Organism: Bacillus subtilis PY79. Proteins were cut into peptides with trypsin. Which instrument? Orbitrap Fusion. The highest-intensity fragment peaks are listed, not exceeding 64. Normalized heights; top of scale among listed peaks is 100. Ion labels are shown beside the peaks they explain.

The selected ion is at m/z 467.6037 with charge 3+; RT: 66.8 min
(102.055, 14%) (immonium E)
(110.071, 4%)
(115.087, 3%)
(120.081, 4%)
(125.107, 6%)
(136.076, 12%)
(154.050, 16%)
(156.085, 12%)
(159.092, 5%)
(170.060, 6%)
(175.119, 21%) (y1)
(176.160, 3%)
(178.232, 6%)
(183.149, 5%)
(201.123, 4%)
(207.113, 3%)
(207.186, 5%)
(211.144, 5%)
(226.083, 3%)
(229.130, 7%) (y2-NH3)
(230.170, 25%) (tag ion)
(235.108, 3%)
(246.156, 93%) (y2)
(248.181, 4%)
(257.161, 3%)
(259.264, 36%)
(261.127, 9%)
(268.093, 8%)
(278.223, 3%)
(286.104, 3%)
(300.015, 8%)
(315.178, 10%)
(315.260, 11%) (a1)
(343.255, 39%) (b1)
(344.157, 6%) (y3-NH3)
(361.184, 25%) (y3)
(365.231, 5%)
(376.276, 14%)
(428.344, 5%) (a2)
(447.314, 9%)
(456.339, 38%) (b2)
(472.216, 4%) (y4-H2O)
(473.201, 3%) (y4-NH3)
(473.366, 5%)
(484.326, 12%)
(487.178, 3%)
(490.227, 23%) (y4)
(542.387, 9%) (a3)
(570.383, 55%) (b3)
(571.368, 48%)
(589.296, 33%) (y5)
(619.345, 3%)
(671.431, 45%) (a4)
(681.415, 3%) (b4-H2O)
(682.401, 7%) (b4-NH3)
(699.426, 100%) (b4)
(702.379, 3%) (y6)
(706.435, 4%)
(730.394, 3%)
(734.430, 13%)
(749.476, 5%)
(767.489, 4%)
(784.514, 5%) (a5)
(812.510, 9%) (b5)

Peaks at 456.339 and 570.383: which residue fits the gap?
The residue matching the gap of 114.044 is asparagine (N), residue mass 114.043.

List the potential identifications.
#1 [TMT6plex]-LLNEIVEN[Deamidated]AR	confident, 99%

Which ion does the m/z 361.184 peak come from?
m/z: 361.184 | Ion: y3 | Description: the last 3 residues (NAR), charge 1+

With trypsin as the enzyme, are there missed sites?
No.